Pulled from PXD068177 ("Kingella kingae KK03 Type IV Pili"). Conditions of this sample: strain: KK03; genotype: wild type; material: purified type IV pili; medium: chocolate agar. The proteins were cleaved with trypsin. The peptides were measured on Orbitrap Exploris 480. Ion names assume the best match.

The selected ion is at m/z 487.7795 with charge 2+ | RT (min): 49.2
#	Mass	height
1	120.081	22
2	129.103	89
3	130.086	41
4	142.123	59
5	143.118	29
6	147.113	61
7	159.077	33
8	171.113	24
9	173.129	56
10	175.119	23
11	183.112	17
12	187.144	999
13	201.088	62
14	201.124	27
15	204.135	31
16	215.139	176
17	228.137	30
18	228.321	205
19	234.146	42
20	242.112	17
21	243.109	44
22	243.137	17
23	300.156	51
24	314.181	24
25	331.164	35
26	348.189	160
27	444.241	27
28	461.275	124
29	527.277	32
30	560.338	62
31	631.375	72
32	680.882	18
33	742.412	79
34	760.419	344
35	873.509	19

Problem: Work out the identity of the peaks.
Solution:
ion	m/z
y1-H2O	129.103
y1-NH3	130.086
int. AV-CO	143.118
y1	147.113
int. AV	171.113
a2	187.144
int. EA	201.088
b2	215.139
y2	234.146
int. EAV	300.156
y3-NH3	331.164
y3	348.189
y4-NH3	444.241
y4	461.275
y5	560.338
y6	631.375
y7-H2O	742.412
y7	760.419
y8	873.509

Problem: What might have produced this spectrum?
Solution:
1. TIEAVLNSK - 0.99

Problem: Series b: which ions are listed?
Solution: b2.

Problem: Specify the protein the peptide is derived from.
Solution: Serralysin (NCTC10529_01671, A0AAX2J4U5), residues 202 to 210.

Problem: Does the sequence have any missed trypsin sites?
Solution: No.